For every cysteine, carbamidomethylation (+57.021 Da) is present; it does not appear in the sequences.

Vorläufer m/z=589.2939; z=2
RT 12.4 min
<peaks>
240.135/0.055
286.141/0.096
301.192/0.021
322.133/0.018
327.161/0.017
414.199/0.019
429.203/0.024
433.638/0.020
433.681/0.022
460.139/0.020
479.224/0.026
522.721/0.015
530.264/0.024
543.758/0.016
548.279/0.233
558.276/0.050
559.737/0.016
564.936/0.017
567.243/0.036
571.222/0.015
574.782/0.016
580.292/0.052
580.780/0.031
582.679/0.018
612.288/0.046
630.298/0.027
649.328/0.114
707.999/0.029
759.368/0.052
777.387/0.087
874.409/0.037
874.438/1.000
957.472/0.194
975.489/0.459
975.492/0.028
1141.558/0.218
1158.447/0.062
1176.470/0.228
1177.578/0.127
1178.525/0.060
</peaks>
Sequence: TTTPQTPFER [confident]
Explained intensity: 70%
From protein: ExsB family protein (Amuc_1595, B2ULM8)
Observed mass: 1176.573 Da
Peaks accounted for: 286.141 [b3-H2O], 429.203 [y7-NH3^2], 530.264 [y4-H2O], 548.279 [y4], 580.292 [precursor-H2O^2], 580.780 [precursor-NH3^2], 612.288 [b6-H2O], 630.298 [b6], 649.328 [y5], 759.368 [y6-H2O], 777.387 [y6], 874.438 [b8], 957.472 [y8-H2O], 975.489 [y8], 1177.578 [precursor]

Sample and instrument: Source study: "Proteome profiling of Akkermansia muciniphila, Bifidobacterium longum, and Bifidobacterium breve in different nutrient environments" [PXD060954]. Species: Akkermansia muciniphila ATCC BAA-835. Recorded for this sample: strain: ATCC BAA-835; treatment: monoculture; medium: BHI base medium; material: cell pellet; time: 24 h. Enzyme: trypsin. Instrument: timsTOF Pro.